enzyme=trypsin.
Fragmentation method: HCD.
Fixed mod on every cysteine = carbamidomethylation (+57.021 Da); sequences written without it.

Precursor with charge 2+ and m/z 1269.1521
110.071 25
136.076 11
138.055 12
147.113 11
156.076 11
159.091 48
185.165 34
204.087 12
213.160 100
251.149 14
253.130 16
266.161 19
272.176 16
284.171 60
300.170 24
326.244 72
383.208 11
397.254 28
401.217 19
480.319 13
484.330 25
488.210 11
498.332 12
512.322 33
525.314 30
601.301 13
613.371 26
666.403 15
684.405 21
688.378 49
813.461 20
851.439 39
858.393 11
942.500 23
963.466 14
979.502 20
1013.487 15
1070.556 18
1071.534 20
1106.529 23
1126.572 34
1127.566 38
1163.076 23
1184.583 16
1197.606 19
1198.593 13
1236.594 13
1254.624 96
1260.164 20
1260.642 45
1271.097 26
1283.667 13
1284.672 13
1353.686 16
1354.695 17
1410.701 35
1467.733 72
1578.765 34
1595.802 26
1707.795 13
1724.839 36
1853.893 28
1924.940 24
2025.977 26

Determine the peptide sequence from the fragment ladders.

With a charge of 2+, the precursor at m/z 1269.1521 amounts to 2536.290 Da as a neutral molecule.

With water plus a proton (19.018) as the starting point, the y ladder from the C-terminus reads:
y1 147.113: +128.095 = K
y2 284.171: +137.058 = H
y3 397.254: +113.083 = L/I
y4 525.314: +128.060 = Q
y5 688.378: +163.064 = Y
y6 851.439: +163.061 = Y
y7 979.502: +128.063 = Q
y8 1126.572: +147.070 = F
y9 1197.606: +71.034 = A
y10 1254.624: +57.018 = G
y11 1353.686: +99.062 = V
y12 1410.701: +57.015 = G
y13 1467.733: +57.032 = G
y14 1595.802: +128.069 = Q
y15 1724.839: +129.037 = E
y16 1853.893: +129.054 = E
y17 1924.940: +71.047 = A
y18 2025.977: +101.037 = T
Remainder from the last y ion to MH+: 511.32 = an unassigned stretch

Reading from the N-terminal end, the b series starts at a proton (1.007):
b2 213.160: +212.153 = tentatively L/I + V, order unknown
b3 326.244: +113.084 = L/I
b4 512.322: +186.078 = W
b5 613.371: +101.049 = T
b6 684.405: +71.034 = A
b7 813.461: +129.056 = E
b8 942.500: +129.039 = E
b9 1070.556: +128.056 = Q
b10 1127.566: +57.010 = G
b11 1184.583: +57.017 = G
b12 1283.667: +99.084 = V

Combined: [212.153 Da]LWTAEEQGGVGAFQYYQLHK. These steps give only the mass of each gap. L stands for leucine or isoleucine, which have the same mass.

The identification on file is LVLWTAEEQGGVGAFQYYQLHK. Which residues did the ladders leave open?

Gap 212.153 -> LV (212.152)
Its calculated mass is 2536.275 Da, and the precursor gives 2536.290.

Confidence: 99%
What each peak is: y1+ at 147.113 | y2+ at 284.171 | y3+ at 397.254 | y4+ at 525.314 | y5+ at 688.378 | y6+ at 851.439 | y7+ at 979.502 | y8+ at 1126.572 | y9+ at 1197.606 | y10+ at 1254.624 | y11+ at 1353.686 | y12+ at 1410.701 | y13+ at 1467.733 | y14+ at 1595.802 | y15+ at 1724.839 | y16+ at 1853.893 | y17+ at 1924.940 | y18+ at 2025.977 | y18++ at 1013.487 | y19++ at 1106.529 | y20++ at 1163.076 | b2+ at 213.160 | b3+ at 326.244 | b4+ at 512.322 | b5+ at 613.371 | b6+ at 684.405 | b7+ at 813.461 | b8+ at 942.500 | b9+ at 1070.556 | b10+ at 1127.566 | b11+ at 1184.583 | b12+ at 1283.667 | y2-H2O+ at 266.161 | y14-NH3+ at 1578.765 | y15-NH3+ at 1707.795 | b6-H2O+ at 666.403 | a2+ at 185.165 | a4+ at 484.330 | prec-H2O++ at 1260.164 | prec-NH3++ at 1260.642 | internal-LH at 251.149 | internal-LW-CO at 272.176 | internal-LW at 300.170 | internal-LWT-H2O at 383.208 | internal-LWT at 401.217 | imm. H at 110.071 | imm. Y at 136.076 | imm. W at 159.091 | b12+ isotope at 1284.672 | y11+ isotope at 1354.695